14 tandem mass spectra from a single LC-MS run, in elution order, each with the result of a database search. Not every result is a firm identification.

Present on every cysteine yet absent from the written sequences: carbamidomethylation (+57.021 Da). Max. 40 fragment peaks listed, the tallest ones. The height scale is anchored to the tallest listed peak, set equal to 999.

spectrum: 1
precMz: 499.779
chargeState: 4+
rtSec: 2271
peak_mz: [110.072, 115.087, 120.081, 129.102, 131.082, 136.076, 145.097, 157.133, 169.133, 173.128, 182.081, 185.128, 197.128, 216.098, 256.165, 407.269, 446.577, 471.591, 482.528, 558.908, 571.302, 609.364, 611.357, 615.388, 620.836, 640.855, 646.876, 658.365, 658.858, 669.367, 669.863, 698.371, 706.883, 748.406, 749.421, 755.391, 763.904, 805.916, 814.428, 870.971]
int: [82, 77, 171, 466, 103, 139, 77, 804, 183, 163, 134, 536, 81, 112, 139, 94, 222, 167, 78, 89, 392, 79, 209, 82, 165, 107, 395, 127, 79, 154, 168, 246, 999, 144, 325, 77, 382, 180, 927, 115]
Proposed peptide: IAAITNPSQRAEVERVKN
Estimated confidence: highly likely
Also possible: -
Explained intensity: 52%
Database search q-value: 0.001
Fragment matches: y12^2 = 706.883, y14^2 = 814.428, a2 = 157.133, b2 = 185.128, y13^2 = 763.904, y12-NH3^2 = 698.371, y14-NH3^2 = 805.916, y12^3 = 471.591, b3 = 256.165, y15^2 = 870.971, int(TN) = 216.098, y2^2 = 131.082, y13-NH3^2 = 755.391

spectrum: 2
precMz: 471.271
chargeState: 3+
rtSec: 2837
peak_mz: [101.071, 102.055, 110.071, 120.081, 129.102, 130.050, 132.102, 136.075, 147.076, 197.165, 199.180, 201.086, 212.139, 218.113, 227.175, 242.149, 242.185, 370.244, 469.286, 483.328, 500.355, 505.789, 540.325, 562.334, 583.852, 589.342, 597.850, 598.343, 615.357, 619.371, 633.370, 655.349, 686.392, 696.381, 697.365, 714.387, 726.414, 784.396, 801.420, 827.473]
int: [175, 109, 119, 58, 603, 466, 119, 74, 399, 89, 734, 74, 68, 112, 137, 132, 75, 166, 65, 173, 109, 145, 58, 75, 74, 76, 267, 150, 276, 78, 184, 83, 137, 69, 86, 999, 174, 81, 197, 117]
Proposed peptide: KIQLQDAGRIAAQ
Estimated confidence: almost certain
Also possible: -
Explained intensity: 46%
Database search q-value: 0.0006
Fragment matches: y1-NH3 = 130.050, y1 = 147.076, y6 = 615.357, b11^2 = 597.850, y8 = 801.420, b12^2 = 633.370, imm. Q = 101.071, b6 = 726.414, b4 = 483.328, b3 = 370.244, b9^2 = 505.789, y7 = 686.392, int(IQ) = 242.149, y2 = 218.113, y8-NH3 = 784.396, b11-NH3^2 = 589.342, b10^2 = 562.334, b2 = 242.185, y2-NH3 = 201.086

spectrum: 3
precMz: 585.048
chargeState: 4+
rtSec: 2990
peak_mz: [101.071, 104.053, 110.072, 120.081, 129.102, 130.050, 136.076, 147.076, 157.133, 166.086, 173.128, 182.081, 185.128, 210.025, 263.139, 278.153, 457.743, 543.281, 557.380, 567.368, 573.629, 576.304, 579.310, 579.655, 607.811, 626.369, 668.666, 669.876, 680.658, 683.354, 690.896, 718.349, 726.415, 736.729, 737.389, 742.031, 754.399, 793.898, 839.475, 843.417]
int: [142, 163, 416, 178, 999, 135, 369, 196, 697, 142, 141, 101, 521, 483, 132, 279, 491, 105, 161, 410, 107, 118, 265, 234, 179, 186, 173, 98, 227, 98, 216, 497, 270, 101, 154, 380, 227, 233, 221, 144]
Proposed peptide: LALGCHVGISDEHAEDKVKKM
Estimated confidence: highly likely
Also possible: -
Explained intensity: 37%
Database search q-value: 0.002
Fragment matches: a2 = 157.133, b2 = 185.128, y19^3 = 718.349, imm. H = 110.072, y20^3 = 742.031, y2 = 278.153, y14^2 = 793.898, y18^3 = 680.658, y10^2 = 607.811, imm. M = 104.053, y15^2 = 843.417, y9^2 = 543.281

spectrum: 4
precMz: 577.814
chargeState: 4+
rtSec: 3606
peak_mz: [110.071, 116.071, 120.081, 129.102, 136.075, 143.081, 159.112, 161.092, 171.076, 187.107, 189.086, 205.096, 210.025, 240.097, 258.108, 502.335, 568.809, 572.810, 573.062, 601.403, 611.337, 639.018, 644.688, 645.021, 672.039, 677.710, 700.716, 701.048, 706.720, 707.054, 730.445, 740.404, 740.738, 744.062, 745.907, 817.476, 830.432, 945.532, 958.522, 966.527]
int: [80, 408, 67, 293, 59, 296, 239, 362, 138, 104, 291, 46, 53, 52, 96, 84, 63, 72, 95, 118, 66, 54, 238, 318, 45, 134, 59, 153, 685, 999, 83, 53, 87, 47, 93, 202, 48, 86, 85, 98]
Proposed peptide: STSVTGSREIKSQQSEVTRIL at M+2
Estimated confidence: highly likely
Also possible: -
Explained intensity: 69%
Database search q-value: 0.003
Fragment matches: y19^3 13C = 707.054, y19^3 = 706.720, a2 = 161.092, y17^3 13C = 645.021, b2 = 189.086, int(SV-CO) = 159.112, y17^3 = 644.688, y7 = 817.476, b2-H2O = 171.076, y18^3 = 677.710, y5 = 601.403, int(SV) = 187.107, y17^2 = 966.527, b3-H2O = 258.108, precursor-H2O^4 13C = 573.062, y20^3 13C = 740.738, y8 = 945.532, y4 = 502.335, y6 = 730.445, precursor-H2O^4 = 572.810, y20^3 = 740.404

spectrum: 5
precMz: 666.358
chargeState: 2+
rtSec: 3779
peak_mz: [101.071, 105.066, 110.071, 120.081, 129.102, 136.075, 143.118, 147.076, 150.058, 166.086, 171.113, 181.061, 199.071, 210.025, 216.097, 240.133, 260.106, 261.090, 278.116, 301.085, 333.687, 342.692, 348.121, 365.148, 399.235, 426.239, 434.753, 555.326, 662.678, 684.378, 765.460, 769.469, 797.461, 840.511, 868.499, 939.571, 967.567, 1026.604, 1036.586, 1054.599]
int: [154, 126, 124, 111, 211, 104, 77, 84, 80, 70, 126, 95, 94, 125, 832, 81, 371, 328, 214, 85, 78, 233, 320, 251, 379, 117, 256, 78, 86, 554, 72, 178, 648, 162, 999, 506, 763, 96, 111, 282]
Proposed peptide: RQLNTAIAVSQM
Estimated confidence: almost certain
Also possible: -
Explained intensity: 82%
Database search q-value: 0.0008
Fragment matches: b8 = 868.499, int(NT) = 216.097, b9 = 967.567, b7 = 797.461, b6 = 684.378, a9 = 939.571, b7^2 = 399.235, y2-H2O = 260.106, y2-NH3 = 261.090, y3-NH3 = 348.121, b10 = 1054.599, b8^2 = 434.753, y3 = 365.148, b6^2 = 342.692, y2 = 278.116, a7 = 769.469, imm. Q = 101.071, int(AV) = 171.113, b8-NH3^2 = 426.239, b10-H2O = 1036.586, a10 = 1026.604, y1 = 150.058, b6-H2O^2 = 333.687, int(AV-CO) = 143.118

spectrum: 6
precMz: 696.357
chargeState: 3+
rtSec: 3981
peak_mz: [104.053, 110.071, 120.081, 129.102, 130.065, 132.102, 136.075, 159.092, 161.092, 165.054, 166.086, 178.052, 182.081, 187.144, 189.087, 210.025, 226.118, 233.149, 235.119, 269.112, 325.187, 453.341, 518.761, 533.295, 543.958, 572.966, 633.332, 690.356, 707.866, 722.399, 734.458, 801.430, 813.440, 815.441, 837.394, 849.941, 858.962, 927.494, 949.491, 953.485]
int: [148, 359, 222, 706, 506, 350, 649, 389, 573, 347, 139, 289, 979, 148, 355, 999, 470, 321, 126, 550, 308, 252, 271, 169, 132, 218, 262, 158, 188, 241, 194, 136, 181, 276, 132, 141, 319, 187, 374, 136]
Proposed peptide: TSPQVIKETHKPLGDWSY at M+1
Estimated confidence: about even
Also possible: -
Fragment matches: y1 = 182.081, imm. Y = 136.075, a2 = 161.092, y2 = 269.112, imm. W = 159.092, y16^2 = 949.491, imm. H = 110.071, b2 = 189.087, int(PQV) = 325.187, y16^3 = 633.332

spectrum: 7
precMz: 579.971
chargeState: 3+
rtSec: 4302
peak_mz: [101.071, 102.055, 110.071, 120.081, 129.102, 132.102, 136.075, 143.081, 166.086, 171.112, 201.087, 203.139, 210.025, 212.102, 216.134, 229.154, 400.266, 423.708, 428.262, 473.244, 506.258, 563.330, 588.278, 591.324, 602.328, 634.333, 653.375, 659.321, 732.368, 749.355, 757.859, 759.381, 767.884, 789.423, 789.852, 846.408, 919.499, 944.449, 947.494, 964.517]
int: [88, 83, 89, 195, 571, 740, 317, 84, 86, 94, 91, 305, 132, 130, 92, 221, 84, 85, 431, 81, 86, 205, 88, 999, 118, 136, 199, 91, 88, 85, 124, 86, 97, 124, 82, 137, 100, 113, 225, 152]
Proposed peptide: RSAIYPTSAKQMEAAL at M+1
Estimated confidence: almost certain
Also possible: -
Explained intensity: 58%
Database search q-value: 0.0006
Fragment matches: b5 = 591.324, y1 = 132.102, b4 = 428.262, imm. Y = 136.075, y2 = 203.139, b9 = 947.494, a5 = 563.330, b7 = 789.423, b11^2 = 602.328, a9 = 919.499, b14^2 = 767.884, int(EA) = 201.087, imm. Q = 101.071, b13^2 = 732.368, b14-NH3^2 = 759.381, a4 = 400.266, int(AA) = 143.081, imm. E = 102.055

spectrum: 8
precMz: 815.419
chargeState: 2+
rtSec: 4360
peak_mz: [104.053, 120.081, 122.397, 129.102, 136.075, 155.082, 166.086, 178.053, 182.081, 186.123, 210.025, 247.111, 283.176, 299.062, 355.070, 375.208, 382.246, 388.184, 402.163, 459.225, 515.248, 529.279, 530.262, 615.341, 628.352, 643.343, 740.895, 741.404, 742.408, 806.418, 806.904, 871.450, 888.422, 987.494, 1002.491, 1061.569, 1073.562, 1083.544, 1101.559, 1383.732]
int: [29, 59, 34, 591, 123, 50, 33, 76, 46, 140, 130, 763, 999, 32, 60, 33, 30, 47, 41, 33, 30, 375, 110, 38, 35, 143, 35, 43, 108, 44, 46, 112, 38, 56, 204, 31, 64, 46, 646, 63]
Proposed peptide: KSGDAAIVEMVPGKPM
Estimated confidence: almost certain
Also possible: -
Explained intensity: 76%
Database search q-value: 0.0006
Fragment matches: int(PGK) = 283.176, y2 = 247.111, b11 = 1101.559, y5 = 529.279, b10 = 1002.491, b7 = 643.343, int(GK) = 186.123, b9 = 871.450, b6 = 530.262, b8 = 742.408, a11 = 1073.562, b14 = 1383.732, y9 = 987.494, int(PG) = 155.082, b4 = 388.184, precursor-NH3^2 = 806.904, b11-H2O = 1083.544, precursor-H2O^2 = 806.418, y8 = 888.422, y6 = 628.352, b15^2 = 740.895, b5 = 459.225, y3 = 375.208, int(VPGK) = 382.246, imm. M = 104.053

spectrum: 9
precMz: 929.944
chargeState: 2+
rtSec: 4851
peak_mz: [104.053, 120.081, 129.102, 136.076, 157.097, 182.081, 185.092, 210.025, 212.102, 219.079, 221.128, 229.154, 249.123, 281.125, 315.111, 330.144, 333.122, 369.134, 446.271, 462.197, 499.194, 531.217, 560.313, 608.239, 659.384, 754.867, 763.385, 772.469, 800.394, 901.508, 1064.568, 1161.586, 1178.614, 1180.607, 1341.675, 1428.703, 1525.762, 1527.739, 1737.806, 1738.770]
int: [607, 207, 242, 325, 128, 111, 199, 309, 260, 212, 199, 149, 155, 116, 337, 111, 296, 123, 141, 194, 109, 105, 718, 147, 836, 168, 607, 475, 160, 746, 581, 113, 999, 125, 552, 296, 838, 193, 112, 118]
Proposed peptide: MSNPSYNYEIVNRASL at M+1
Estimated confidence: almost certain
Also possible: -
Explained intensity: 78%
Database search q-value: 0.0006
Fragment matches: y10 = 1178.614, y13 = 1525.762, y6 = 659.384, y8 = 901.508, y5 = 560.313, imm. M = 104.053, y13^2 = 763.385, y9 = 1064.568, y11 = 1341.675, y7 = 772.469, b3-H2O = 315.111, imm. Y = 136.076, y12 = 1428.703, b3 = 333.122, int(NP) = 212.102, b2 = 219.079, int(PS) = 185.092, int(NPSY) = 462.197, y13-NH3^2 = 754.867, y4 = 446.271, int(PS-CO) = 157.097, y10-NH3 = 1161.586, b5-H2O = 499.194

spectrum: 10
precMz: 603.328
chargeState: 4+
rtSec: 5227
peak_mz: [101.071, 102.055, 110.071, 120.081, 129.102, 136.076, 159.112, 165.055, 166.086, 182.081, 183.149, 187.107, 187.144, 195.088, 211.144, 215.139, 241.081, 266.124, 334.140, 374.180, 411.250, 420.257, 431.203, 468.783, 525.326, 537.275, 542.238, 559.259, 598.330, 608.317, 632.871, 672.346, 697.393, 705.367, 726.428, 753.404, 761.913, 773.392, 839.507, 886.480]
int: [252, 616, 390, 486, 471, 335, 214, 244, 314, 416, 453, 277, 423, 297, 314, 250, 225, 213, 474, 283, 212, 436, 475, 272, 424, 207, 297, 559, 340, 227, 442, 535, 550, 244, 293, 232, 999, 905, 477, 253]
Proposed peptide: RIAAGEKIPLSQEEITLQGHAF at M+2
Estimated confidence: almost certain
Also possible: -
Explained intensity: 78%
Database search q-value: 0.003
Fragment matches: b14^2 = 761.913, y7 = 773.392, imm. E = 102.055, y5 = 559.259, b13^2 = 697.393, y6 = 672.346, imm. F = 120.081, b8 = 839.507, y4 = 431.203, int(IP-CO) = 183.149, b12^2 = 632.871, b8^2 = 420.257, b10^2 = 525.326, int(IT-CO) = 187.144, imm. H = 110.071, b6 = 598.330, int(IP) = 211.144, y1 = 166.086, y5-NH3 = 542.238, int(GH) = 195.088, b7 = 726.428, y3 = 374.180, b9^2 = 468.783, y8 = 886.480, imm. Q = 101.071, int(IT) = 215.139, b14-NH3^2 = 753.404, int(GHA) = 266.124, b8-H2O^2 = 411.250

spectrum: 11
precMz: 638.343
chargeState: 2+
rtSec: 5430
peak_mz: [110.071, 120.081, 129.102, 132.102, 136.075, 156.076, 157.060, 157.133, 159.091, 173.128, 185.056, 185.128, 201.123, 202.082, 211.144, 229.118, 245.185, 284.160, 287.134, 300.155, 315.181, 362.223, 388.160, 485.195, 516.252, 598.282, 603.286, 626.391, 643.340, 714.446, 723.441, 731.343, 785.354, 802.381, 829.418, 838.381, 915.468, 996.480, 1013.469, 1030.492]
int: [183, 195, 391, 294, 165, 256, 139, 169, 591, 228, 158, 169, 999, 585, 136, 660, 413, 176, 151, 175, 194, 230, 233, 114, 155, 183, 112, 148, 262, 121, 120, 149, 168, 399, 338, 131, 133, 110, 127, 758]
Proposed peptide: SNWKSQAIDLL at M+1
Estimated confidence: almost certain
Also possible: -
Explained intensity: 65%
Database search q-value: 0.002
Fragment matches: int(ID-CO) = 201.123, b9 = 1030.492, int(ID) = 229.118, imm. W = 159.091, b2 = 202.082, y2 = 245.185, b7 = 802.381, y1 = 132.102, b3 = 388.160, int(WK) = 315.181, int(AID) = 300.155, int(AI-CO) = 157.133, int(AI) = 185.128, b7-NH3 = 785.354, b2-NH3 = 185.056, b4 = 516.252, int(SQA) = 287.134, b6 = 731.343, b8 = 915.468, b9-NH3 = 1013.469, b5 = 603.286

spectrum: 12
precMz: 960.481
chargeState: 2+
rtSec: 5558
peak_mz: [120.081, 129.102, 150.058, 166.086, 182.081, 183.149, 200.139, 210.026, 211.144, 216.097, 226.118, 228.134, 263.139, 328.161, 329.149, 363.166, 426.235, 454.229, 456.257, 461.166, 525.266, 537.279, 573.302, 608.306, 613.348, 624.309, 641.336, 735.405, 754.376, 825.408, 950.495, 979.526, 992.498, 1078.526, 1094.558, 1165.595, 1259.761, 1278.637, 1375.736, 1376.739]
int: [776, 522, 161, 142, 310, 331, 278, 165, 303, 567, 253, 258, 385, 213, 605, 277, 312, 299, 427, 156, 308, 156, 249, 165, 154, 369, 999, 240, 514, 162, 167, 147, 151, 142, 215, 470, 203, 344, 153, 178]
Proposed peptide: NAKGGNVPQLDAPISQFY at M+1
Estimated confidence: highly likely
Also possible: -
Explained intensity: 71%
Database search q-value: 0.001
Fragment matches: b7 = 641.336, imm. F = 120.081, y2 = 329.149, int(SQ) = 216.097, y6 = 754.376, b12 = 1165.595, b7-NH3 = 624.309, y11 = 1278.637, int(PI-CO) = 183.149, int(PISQ) = 426.235, y1 = 182.081, int(PQLDA) = 525.266, int(PI) = 211.144, int(PQLD) = 454.229, int(AK) = 200.139, int(SQF) = 363.166, int(PQ) = 226.118, int(PISQF) = 573.302, b11 = 1094.558, int(GGNV) = 328.161, b14 13C = 1376.739, y7 = 825.408, b14 = 1375.736, b10 = 979.526

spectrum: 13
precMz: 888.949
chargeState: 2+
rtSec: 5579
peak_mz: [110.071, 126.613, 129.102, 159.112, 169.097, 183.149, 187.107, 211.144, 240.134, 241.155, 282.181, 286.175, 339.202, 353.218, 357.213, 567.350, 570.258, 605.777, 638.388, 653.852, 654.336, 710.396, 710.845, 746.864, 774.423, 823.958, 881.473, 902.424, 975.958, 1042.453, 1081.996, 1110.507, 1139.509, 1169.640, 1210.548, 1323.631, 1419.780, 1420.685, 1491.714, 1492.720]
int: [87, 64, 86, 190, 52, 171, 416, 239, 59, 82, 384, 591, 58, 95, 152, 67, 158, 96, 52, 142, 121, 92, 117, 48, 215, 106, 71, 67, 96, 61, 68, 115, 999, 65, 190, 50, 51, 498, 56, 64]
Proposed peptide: SVVAPLAPGSEDNFARF
Estimated confidence: almost certain
Also possible: -
Explained intensity: 76%
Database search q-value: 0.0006
Fragment matches: y10 = 1139.509, b3 = 286.175, y13 = 1420.685, b2 = 187.107, int(APL) = 282.181, int(PL) = 211.144, a2 = 159.112, y11 = 1210.548, int(PL-CO) = 183.149, y10^2 = 570.258, b4 = 357.213, y5 = 654.336, y13^2 = 710.845, y11^2 = 605.777, int(APLA) = 353.218, b6 = 567.350, y14 13C = 1492.720, y9 = 1042.453, b4-H2O = 339.202, y14 = 1491.714, b2-H2O = 169.097, b7 = 638.388, y12 = 1323.631

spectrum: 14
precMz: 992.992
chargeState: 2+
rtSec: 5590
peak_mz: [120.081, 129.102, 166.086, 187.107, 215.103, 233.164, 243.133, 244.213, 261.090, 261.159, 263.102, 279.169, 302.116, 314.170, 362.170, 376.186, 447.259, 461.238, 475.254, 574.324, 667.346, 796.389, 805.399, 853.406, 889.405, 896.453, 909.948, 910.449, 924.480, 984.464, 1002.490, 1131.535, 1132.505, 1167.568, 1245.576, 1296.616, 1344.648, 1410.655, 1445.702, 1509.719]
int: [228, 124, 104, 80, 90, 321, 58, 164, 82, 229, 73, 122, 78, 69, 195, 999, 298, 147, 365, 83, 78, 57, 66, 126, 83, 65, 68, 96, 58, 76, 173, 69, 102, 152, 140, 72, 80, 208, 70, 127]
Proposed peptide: IFDVVNEGGEKEKMELF at M+1
Estimated confidence: almost certain
Also possible: -
Explained intensity: 78%
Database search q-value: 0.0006
Fragment matches: b3 = 376.186, b4 = 475.254, a2 = 233.164, a4 = 447.259, b2 = 261.159, imm. F = 120.081, y12 = 1410.655, int(FDV) = 362.170, y10 = 1167.568, int(FDVV) = 461.238, y13 = 1509.719, b15^2 = 853.406, y2 = 279.169, y1 = 166.086, b16^2 13C = 910.449, int(DV) = 215.103, b5 = 574.324, int(ME) = 261.090, int(DV-CO) = 187.107, y5 = 667.346, int(FD) = 263.102, y11 = 1296.616, int(DVV) = 314.170, b16^2 = 909.948, int(EL) = 243.133, y7 = 924.480, y6 = 796.389

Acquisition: Sample: Homo sapiens. Sample conditions: material: prefrontal cortex, sarkosyl-insoluble filament extract; clinical group: FTLD-TDP type C; extract: sarkosyl-insoluble, chymotrypsin digest; fraction: 4. Digested with chymotrypsin. Instrument used: Q Exactive Plus. Fragmentation used: HCD.